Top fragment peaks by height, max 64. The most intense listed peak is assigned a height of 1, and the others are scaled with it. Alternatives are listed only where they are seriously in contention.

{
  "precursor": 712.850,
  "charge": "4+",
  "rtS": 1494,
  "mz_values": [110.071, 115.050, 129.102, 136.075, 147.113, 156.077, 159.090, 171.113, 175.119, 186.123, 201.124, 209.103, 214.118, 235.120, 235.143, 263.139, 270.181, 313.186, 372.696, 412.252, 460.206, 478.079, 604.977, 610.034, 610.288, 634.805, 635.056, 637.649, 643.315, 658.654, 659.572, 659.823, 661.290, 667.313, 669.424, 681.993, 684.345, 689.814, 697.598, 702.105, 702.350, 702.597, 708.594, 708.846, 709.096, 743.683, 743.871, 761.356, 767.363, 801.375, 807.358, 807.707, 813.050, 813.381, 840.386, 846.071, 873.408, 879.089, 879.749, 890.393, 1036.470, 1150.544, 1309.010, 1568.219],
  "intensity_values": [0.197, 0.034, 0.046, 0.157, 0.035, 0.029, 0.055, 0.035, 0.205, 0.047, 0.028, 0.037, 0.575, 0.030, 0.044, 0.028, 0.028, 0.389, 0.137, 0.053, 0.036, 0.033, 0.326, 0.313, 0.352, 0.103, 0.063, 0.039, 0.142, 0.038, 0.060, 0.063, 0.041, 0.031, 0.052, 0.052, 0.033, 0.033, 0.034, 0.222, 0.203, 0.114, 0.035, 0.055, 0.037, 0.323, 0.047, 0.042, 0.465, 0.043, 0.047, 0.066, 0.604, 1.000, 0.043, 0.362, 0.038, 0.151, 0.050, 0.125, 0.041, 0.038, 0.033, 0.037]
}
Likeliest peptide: [+43.0058]-AVVVHAGEDDLGRGGNQASVENGNAGRR (90%)
PTMs: carbamylation on the N-terminus
Chemical formula: C113H186N44O43
Calculated mass: 2847.3720 Da
Bonds covered: 10 of 27
Species: Homo sapiens
Precursor neutral mass: 2847.371 Da
Residues whose order the peaks leave open: G7-D9, L11-E21, N22-R27
Matched peaks: y24+++ iso1 at 813.381 | y24+++ at 813.050 | b2 at 214.118 | y23+++ at 767.363 | b3 at 313.186 | y25+++ at 846.071 | y18+++ at 604.977 | y22+++ at 743.683 | y1 at 175.119 | imm(H) at 110.071 | y26+++ at 879.089 | y19+++ at 643.315 | y7++ at 372.696 | y25++++ at 634.805 | y26++++ iso1 at 659.823 | y25++++ iso1 at 635.056 | y26++++ at 659.572 | precursor-NH3++++ iso1 at 708.846 | b4 at 412.252 | a2 at 186.123 | b10 at 1036.470 | y23++ at 1150.544 | precursor-NH3++++ iso2 at 709.096 | HA internal at 209.103 | LG internal at 171.113 | precursor-NH3++++ at 708.594 | b1 at 115.050

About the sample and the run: The analysed material came from Homo sapiens. Recorded for this sample: material: urine; clinical group: healthy; extract: protein fraction (ultrafiltration retentate, digested); fraction: fraction 6; method: LC-MS/MS, Q Exactive. Fragmentation method: HCD.